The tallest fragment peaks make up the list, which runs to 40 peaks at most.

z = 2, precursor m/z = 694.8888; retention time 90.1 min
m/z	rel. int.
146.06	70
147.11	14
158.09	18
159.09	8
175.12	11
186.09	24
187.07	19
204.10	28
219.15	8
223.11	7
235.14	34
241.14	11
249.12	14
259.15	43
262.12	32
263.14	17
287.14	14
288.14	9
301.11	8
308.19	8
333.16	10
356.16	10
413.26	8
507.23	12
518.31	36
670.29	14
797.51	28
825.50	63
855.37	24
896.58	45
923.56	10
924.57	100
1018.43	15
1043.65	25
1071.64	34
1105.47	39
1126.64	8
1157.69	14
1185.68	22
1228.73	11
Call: VYVRPPIVFNAN (confidence 99%)
Molecular formula: C66H101N17O16; Theoretical neutral mass: 1387.7612 Da; Bonds covered: 6 of 11; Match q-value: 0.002; Specificity: one end was not made by the enzyme; Residues whose order the peaks leave open: V1-Y2, V3-R4, P5-I7, A11-N12
Assignments: {"186.09": "y2-H2O", "187.07": "y2-NH3", "204.10": "y2", "235.14": "a2", "263.14": "b2", "301.11": "y3-NH3", "333.16": "internal-FNA", "413.26": "b7++", "518.31": "b4", "797.51": "a7", "825.50": "b7", "896.58": "a8", "924.57": "b8", "1043.65": "a9", "1071.64": "b9", "1126.64": "y10", "1157.69": "a10", "1185.68": "b10"}

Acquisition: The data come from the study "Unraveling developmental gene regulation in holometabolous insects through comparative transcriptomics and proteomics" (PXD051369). Species of origin: Bombyx mori. Sample details: material: whole animal; time: pupa, day 3 post-pupation; stage: pupa. enzyme=trypsin. The fragmentation method was HCD, and the measurements were made on Orbitrap Exploris 480.